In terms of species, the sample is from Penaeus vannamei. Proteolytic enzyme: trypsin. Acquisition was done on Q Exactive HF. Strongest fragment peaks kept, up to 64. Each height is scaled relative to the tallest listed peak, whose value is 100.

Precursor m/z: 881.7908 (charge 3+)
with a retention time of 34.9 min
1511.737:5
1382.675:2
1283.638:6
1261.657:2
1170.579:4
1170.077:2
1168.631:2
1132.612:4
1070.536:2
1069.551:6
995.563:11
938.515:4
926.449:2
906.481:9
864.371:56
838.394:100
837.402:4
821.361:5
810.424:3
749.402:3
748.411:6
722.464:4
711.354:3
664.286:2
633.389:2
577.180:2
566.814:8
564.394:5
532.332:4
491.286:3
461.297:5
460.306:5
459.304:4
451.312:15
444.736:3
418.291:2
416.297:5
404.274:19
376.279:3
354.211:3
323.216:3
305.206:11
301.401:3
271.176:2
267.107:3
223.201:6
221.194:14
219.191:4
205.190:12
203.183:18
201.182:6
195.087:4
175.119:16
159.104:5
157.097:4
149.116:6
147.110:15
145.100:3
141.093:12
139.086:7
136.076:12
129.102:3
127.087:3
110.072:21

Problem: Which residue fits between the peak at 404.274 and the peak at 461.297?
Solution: Subtraction gives 57.023, which matches the residue mass of glycine (G) (57.021).

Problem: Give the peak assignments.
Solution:
m/z 451.312: y1 +K(itraq8)
m/z 564.394: y2 +L
m/z 722.464: y4 +SA
m/z 995.563: y7 +GSE
m/z 1132.612: y8 +H
m/z 566.814: y8^2+
m/z 1261.657: y9 +E
m/z 404.274: b1 +(itraq8)-V
m/z 461.297: b2 +G
m/z 532.332: b3 +A
m/z 633.389: b4 +T
m/z 748.411: b5 +D
m/z 906.481: b7 +TG
m/z 1069.551: b8 +Y
m/z 1168.631: b9 +V
m/z 1283.638: b10 +D
m/z 1382.675: b11 +V
m/z 1511.737: b12 +E
m/z 376.279: a1
m/z 110.072: immonium H
m/z 136.076: immonium Y

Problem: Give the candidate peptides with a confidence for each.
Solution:
#1 (itraq8)-VGATDTGYVDVEHGSESALK(itraq8) - 0.99